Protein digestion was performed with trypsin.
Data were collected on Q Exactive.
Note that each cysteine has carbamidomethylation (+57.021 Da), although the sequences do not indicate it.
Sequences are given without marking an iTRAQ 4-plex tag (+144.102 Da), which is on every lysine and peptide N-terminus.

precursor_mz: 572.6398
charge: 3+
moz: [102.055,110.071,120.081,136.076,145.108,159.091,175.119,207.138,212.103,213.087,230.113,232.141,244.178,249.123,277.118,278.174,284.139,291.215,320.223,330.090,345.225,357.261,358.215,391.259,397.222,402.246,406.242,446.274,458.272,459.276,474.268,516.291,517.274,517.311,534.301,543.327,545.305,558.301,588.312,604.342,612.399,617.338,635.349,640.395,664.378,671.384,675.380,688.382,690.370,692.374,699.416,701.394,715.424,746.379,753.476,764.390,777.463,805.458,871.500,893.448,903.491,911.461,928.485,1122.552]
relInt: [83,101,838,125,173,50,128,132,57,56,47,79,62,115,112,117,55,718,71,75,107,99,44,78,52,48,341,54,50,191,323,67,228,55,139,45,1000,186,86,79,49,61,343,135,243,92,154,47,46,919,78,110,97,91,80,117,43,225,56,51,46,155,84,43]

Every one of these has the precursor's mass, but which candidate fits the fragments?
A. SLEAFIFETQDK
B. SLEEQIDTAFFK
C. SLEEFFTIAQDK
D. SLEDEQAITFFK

A, peptide SLEAFIFETQDK. Matched b and y ions: 12 for A, 4 for B, 6 for C and 4 for D.

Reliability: 99%
Peaks accounted for: E immonium (102.055), F immonium (120.081), intact tag (145.108), TQ-H2O internal (212.103), TQ internal (230.113), b1 (232.141), FE-CO internal (249.123), FE internal (277.118), y1 (291.215), b2 (345.225), y2 (406.242), a3 (446.274), b3 (474.268), y3-H2O (516.291), y3-NH3 (517.274), a4 (517.311), y3 (534.301), b4 (545.305), y4-H2O (617.338), y4 (635.349), a5 (664.378), b5 (692.374), y5-H2O (746.379), y5 (764.390), a6 (777.463), b6 (805.458), y6-H2O (893.448), y6 (911.461)